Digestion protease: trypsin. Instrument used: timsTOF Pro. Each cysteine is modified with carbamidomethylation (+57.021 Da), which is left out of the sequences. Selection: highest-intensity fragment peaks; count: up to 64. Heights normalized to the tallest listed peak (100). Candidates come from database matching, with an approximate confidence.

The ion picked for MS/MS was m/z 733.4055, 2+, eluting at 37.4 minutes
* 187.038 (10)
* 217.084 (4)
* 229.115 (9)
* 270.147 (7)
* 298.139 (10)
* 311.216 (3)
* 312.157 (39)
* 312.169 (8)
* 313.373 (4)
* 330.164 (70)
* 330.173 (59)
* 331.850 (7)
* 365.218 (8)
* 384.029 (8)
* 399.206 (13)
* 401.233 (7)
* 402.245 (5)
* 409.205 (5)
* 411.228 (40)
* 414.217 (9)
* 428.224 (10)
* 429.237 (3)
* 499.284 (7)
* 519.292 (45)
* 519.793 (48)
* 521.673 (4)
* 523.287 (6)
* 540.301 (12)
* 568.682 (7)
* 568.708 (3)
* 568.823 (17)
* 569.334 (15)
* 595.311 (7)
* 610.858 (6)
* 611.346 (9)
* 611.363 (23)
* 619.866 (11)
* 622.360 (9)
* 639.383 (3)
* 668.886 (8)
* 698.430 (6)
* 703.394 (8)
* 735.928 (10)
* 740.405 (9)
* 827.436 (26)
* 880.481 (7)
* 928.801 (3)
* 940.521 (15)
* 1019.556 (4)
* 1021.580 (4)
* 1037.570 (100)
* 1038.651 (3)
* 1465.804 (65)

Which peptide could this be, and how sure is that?
IDTVPLSEIVSHR
Chance of being right: 99%

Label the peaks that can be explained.
y9 (1037.570), b3 (330.164), precursor (1465.804), y9 2+ 13C (519.793), y9 2+ (519.292), b4-H2O (411.228), b3-H2O (312.157), y7 (827.436), y5 (611.363), y10 2+ (568.823), y8 (940.521), y3 (399.206), internal PLSEI (540.301), y7 2+ (414.217), y6 (740.405), b2 (229.115), internal DT (217.084), y9-H2O (1019.556), b4 (429.237), b6 (639.383)